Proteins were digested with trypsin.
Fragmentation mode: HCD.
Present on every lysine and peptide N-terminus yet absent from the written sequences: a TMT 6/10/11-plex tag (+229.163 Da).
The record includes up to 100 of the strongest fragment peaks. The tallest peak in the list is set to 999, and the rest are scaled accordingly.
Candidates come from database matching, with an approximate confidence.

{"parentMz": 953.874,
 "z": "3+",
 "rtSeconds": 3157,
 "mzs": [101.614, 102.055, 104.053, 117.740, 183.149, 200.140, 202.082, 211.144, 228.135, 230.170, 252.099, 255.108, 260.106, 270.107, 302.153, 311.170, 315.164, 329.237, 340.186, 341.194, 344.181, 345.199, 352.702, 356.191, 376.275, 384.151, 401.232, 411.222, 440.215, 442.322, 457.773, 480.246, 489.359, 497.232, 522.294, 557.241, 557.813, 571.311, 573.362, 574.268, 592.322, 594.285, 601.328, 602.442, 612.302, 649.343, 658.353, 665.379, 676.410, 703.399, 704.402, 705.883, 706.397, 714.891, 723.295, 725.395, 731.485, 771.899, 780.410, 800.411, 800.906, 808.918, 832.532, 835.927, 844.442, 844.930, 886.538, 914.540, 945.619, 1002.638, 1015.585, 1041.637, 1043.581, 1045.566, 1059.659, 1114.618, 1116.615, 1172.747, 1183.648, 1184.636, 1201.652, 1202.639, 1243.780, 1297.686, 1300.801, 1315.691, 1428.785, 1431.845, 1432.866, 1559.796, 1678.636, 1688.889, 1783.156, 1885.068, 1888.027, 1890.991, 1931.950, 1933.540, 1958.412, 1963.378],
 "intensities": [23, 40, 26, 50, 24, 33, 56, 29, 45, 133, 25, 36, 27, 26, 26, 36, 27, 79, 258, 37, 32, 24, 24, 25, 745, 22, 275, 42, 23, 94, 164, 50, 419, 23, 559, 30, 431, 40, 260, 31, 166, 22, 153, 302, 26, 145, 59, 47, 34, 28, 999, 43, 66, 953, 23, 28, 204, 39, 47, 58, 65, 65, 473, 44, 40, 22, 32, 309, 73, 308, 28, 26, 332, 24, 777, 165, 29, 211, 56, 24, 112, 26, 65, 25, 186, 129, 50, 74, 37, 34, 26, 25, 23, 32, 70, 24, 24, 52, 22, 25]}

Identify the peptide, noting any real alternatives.
VIMMPLEASNLMGAIGGITELIK - 90%

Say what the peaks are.
376.275 [y1] | 489.359 [y2] | 602.442 [y3] | 731.485 [y4] | 832.532 [y5] | 945.619 [y6] | 1002.638 [y7] | 1059.659 [y8] | 1172.747 [y9] | 1243.780 [y10] | 1300.801 [y11] | 1431.845 [y12] | 329.237 [b1] | 442.322 [b2] | 573.362 [b3] | 704.402 [b4] | 914.540 [b6] | 1043.581 [b7] | 1114.618 [b8] | 1201.652 [b9] | 1315.691 [b10] | 1428.785 [b11] | 1183.648 [b9-H2O] | 1297.686 [b10-H2O] | 676.410 [a4] | 886.538 [a6] | 1015.585 [a7] | 183.149 [internal-PL-CO] | 200.140 [internal-NL-CO] | 202.082 [internal-SN] | 211.144 [internal-PL] | 228.135 [internal-NL] | 260.106 [internal-MGA] | 302.153 [internal-LMG] | 315.164 [internal-SNL] | 340.186 [internal-PLE] | 344.181 [internal-ITE] | 411.222 [internal-PLEA] | 102.055 [E immonium] | 104.053 [M immonium] | 230.170 [whole tag]

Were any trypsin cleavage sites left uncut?
None present.

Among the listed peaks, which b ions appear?
b1, b2, b3, b4, b6, b7, b8, b9, b10 and b11.

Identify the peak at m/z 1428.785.
The annotation at m/z 1428.785 is b11, which stands for the first 11 residues (VIMMPLEASNL), charge 1+.